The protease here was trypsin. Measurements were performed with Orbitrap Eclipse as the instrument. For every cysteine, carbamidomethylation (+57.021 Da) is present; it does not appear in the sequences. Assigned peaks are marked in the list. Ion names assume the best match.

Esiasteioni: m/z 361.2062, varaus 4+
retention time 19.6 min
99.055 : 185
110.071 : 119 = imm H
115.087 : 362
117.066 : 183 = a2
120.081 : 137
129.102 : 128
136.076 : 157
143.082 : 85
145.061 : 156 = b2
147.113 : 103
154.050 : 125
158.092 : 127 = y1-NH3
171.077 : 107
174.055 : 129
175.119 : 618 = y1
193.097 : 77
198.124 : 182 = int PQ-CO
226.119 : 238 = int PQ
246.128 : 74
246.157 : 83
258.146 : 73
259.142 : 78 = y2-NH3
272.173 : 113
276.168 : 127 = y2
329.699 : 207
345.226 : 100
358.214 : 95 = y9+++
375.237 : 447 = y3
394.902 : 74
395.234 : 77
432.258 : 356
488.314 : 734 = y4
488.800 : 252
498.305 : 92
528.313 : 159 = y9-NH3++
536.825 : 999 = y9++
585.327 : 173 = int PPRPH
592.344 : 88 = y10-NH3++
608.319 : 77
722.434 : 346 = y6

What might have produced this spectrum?
GSPQPPRPHIVTR (high)

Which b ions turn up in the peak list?
b2.